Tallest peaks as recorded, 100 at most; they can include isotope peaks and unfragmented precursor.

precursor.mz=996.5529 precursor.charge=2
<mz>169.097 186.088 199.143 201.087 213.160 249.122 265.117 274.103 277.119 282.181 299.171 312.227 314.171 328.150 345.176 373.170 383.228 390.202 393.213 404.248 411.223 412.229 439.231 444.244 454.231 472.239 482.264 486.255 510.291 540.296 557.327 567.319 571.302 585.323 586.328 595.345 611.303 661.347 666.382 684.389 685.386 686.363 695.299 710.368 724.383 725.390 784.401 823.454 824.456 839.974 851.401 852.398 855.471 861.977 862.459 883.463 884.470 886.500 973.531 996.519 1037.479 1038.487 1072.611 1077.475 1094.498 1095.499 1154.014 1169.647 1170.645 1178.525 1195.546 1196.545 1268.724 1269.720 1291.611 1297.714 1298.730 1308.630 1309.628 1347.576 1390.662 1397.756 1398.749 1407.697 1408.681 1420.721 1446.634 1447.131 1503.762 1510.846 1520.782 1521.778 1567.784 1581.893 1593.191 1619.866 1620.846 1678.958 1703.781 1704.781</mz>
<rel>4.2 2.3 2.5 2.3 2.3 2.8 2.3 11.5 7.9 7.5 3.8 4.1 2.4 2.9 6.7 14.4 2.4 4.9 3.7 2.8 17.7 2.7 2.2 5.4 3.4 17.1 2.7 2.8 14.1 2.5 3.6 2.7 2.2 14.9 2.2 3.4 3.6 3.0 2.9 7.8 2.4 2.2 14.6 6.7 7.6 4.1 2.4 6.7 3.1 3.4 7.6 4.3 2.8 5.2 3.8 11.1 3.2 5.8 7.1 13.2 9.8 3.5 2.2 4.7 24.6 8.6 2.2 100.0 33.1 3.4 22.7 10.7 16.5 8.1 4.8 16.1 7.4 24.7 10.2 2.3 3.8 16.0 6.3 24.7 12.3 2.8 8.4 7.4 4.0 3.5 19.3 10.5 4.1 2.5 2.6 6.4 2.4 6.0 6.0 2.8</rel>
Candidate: EALPALEVPVSPVTTAEIR
Estimated probability: 99%
Mods: none | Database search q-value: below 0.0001 | Precursor neutral mass: 1991.091 Da | Residues whose order the peaks leave open: E1-A2, P12-R19
Peak labels: 201.087 is b2; 282.181 is internal ALP; 314.171 is b3; 383.228 is a4; 393.213 is b4-H2O; 411.223 is b4; 412.229 is b4 isotope; 482.264 is b5; 510.291 is internal PALEV; 585.323 is y11²⁺; 595.345 is b6; 724.383 is b7; 725.390 is b7 isotope; 823.454 is b8; 824.456 is b8 isotope; 839.974 is y16²⁺; 886.500 is y8; 973.531 is y9; 1072.611 is y10; 1169.647 is y11; 1170.645 is y11 isotope; 1268.724 is y12; 1269.720 is y12 isotope; 1397.756 is y13; 1398.749 is y13 isotope; 1510.846 is y14; 1581.893 is y15; 1678.958 is y16

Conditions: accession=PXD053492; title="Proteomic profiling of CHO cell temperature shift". Derived from Cricetulus griseus. Sample conditions: strain: CHO-K1 (monoclonal antibody producing); material: cells; medium: SFM-II; treatment: temperature shift to 31 °C. The peptides come from proteins digested with trypsin. Spectra were recorded on Orbitrap Eclipse using HCD fragmentation.